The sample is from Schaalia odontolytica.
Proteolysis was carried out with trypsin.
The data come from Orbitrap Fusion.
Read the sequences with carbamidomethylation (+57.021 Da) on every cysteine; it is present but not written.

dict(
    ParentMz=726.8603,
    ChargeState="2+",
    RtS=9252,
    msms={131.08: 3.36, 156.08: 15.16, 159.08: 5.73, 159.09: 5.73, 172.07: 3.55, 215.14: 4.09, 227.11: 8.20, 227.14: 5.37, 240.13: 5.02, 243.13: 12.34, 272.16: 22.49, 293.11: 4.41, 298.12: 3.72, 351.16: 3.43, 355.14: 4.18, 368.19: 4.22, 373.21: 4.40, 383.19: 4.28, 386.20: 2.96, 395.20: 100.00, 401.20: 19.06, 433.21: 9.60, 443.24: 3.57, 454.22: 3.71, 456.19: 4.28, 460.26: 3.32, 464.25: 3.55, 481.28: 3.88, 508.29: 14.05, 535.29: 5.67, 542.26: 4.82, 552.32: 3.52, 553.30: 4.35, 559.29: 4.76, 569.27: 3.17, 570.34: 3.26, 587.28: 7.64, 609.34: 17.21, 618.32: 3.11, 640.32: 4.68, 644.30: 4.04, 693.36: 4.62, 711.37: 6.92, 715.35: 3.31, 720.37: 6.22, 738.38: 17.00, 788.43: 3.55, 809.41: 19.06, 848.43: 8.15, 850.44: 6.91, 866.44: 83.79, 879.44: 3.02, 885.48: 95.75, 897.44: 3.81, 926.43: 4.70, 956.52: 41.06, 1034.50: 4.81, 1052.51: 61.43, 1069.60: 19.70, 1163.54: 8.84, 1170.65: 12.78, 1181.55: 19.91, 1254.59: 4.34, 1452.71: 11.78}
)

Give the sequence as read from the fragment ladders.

Precursor (2+) at m/z 726.8603: neutral mass 1451.706 Da.

Here is the y series, read from the C-terminus and starting from water plus a proton (19.018):
y1 156.08: +137.06 = H
y2 227.11: +71.03 = A
y4 395.20: +168.09 = possibly A + P (order not shown)
y5 508.29: +113.09 = L/I
y6 609.34: +101.05 = T
y7 738.38: +129.04 = E
y8 809.41: +71.03 = A
y9 866.44: +57.03 = G
y10 1052.51: +186.07 = W
y11 1181.55: +129.04 = E
What is left from the last y ion to MH+: 271.16 = a gap (residues unknown)

The b ions, taken from the N-terminus, build up from a proton (1.007):
b2 159.08: +158.07 = possibly A + S, or G + T (order not shown)
b3 272.16: +113.08 = L/I
b4 401.20: +129.04 = E
b5 587.28: +186.08 = W
b6 644.30: +57.02 = G
b7 715.35: +71.05 = A

That gives <gap 158.07>LEWGAETL<gap 168.09>AH; these steps do not settle the rest. Leu and Ile weigh the same, so both are written L.

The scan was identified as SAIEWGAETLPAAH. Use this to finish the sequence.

158.07 = SA (calculated 158.069)
168.09 = PA (calculated 168.090)
The peptide's calculated mass is 1451.704 Da.

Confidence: 99%
Identified fragments: 156.08 (y1) | 227.11 (y2) | 395.20 (y4) | 508.29 (y5) | 609.34 (y6) | 738.38 (y7) | 809.41 (y8) | 866.44 (y9) | 1052.51 (y10) | 1181.55 (y11) | 159.08 (b2) | 272.16 (b3) | 401.20 (b4) | 587.28 (b5) | 644.30 (b6) | 715.35 (b7) | 720.37 (y7-H2O) | 848.43 (y9-H2O) | 1034.50 (y10-H2O) | 1163.54 (y11-H2O) | 383.19 (b4-H2O) | 569.27 (b5-H2O) | 131.08 (a2) | 373.21 (a4) | 559.29 (a5) | 1452.71 (precursor) | 215.14 (int. TL) | 240.13 (int. PAA) | 243.13 (int. IE) | 159.09 (imm W)